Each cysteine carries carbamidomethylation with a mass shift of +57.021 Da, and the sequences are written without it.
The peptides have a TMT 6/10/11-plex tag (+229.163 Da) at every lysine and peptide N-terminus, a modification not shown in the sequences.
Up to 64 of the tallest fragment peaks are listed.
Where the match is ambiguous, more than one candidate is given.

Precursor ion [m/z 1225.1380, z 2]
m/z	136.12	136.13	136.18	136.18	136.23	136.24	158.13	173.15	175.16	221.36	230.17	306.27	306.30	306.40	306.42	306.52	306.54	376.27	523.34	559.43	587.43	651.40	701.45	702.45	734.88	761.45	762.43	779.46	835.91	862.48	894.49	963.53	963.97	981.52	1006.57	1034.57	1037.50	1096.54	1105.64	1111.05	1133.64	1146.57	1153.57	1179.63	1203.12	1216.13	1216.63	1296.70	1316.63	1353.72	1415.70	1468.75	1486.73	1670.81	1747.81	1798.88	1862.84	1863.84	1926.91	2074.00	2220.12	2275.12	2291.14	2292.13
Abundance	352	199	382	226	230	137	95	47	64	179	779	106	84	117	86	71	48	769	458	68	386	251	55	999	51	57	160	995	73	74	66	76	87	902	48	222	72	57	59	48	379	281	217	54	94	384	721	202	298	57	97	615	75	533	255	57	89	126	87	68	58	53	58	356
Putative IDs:
1. KDCTAVYGDSDQQFK - 99%
Elemental formula: C98[13C]12H172N23[15N]3O34S
Calculated monoisotopic mass: 2448.2564 Da
Mass error: +2.1 ppm
Protein: ABC transporter substrate-binding protein (DQK91_15525, A0A6P1ZGX9)
Protein positions: 21-35
Taxon: Oceanidesulfovibrio marinus
Peptide ends: one end was not made by the enzyme
Order not fixed by the main ion series: none
Identified fragments: 230.17 [whole tag]; 376.27 [y1]; 523.34 [y2]; 559.43 [a1]; 587.43 [b1]; 651.40 [y3]; 702.45 [b2]; 734.88 [b9++]; 761.45 [y4-H2O]; 762.43 [y4-NH3]; 779.46 [y4]; 835.91 [b11++]; 862.48 [b3]; 894.49 [y5]; 963.53 [b4]; 963.97 [b13++]; 981.52 [y6]; 1006.57 [a5]; 1034.57 [b5]; 1037.50 [b14++]; 1096.54 [y7]; 1105.64 [a6]; 1133.64 [b6]; 1153.57 [y8]; 1216.13 [prec-H2O++]; 1216.63 [prec-NH3++]; 1296.70 [b7]; 1316.63 [y9]; 1353.72 [b8]; 1415.70 [y10]; 1468.75 [b9]; 1486.73 [y11]; 1670.81 [b11]; 1747.81 [y13]; 1798.88 [b12]; 1862.84 [y14]; 1863.84 [y14 M+1]; 1926.91 [b13]; 2074.00 [b14]

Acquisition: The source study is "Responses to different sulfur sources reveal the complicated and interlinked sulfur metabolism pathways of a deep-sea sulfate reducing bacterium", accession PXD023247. Species sampled: Oceanidesulfovibrio marinus. The sample: run type: fraction series; strain: CS1; material: cells. The peptides come from proteins digested with trypsin. How were the spectra acquired? On Q Exactive Plus, using HCD.